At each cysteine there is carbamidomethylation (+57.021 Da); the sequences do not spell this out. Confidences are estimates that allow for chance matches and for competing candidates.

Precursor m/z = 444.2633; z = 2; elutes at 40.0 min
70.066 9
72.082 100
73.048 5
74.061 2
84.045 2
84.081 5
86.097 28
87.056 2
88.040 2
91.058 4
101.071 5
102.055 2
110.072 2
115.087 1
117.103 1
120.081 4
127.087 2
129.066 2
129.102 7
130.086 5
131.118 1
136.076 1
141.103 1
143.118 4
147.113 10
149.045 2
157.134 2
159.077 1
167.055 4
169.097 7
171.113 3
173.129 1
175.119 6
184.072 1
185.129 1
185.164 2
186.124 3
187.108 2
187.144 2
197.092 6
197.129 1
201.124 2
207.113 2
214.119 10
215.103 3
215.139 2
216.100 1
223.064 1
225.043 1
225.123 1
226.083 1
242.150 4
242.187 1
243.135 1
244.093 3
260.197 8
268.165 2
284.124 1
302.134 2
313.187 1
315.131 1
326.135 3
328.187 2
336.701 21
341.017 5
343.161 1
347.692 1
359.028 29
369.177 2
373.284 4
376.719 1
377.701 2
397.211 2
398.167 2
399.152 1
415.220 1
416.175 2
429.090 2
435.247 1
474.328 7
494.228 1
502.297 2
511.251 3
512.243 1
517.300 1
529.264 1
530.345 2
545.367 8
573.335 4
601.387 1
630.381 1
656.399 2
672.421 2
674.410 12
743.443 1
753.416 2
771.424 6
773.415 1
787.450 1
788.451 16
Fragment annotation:
147.113  y1 +K
260.197  y2 +L
373.284  y3 +L
474.328  y4 +T
545.367  y5 +A
674.410  y6 +E
788.451  y7 +N
214.119  b2 +VN
343.161  b3 +E
129.102  y1-H2O
130.086  y1-NH3
242.187  y2-H2O
656.399  y6-H2O
771.424  y7-NH3
197.092  b2-NH3
326.135  b3-NH3
186.124  a2
187.144  internal TL-CO
197.129  internal TL-H2O
215.139  internal TL
226.083  internal NE-H2O
244.093  internal NE
284.124  internal EAT-H2O
302.134  internal EAT
315.131  internal NEA
415.220  internal EATL
416.175  internal NEAT
72.082  imm(V)
74.061  imm(T)
84.045  imm(E-H2O)
84.081  imm(K-NH3)
86.097  imm(L/I)
87.056  imm(N)
102.055  imm(E)
Candidates, best first:
1) VNEATLLK | 0.99
Elemental formula: C39H70N10O13 | Calculated monoisotopic mass: 886.5124 Da | Explained intensity: 58% | Bonds covered: 7 of 7 | Precursor neutral mass: 886.512 Da | Order not fixed by the main ion series: none

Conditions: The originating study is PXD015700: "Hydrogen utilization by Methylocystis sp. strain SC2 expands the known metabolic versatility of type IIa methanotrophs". The sample is from Methylocystis hydrogenophila. Recorded for this sample: strain: SC2; material: cells. Proteins were digested with trypsin. Source instrument: Q Exactive.